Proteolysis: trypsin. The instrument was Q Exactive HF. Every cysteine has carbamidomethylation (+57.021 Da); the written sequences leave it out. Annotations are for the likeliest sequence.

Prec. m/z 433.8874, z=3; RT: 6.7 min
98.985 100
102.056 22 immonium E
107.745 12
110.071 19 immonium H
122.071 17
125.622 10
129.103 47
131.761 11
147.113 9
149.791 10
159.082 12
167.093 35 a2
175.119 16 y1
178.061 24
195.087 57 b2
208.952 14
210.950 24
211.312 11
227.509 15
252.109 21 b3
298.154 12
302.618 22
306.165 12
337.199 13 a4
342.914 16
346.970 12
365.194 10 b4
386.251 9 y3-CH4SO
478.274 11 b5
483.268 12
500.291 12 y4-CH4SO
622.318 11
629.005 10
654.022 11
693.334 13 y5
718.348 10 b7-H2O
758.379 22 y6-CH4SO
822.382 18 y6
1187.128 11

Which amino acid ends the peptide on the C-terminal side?
It is arginine (R).

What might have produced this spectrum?
GHGLIEENM[+15.9949]KR
Match confidence: 0.99

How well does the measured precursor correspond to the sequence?
The calculated m/z is 433.8873, so the error is +0.2 ppm.

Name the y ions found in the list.
y1, y5 and y6.

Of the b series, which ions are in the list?
b2, b3, b4 and b5.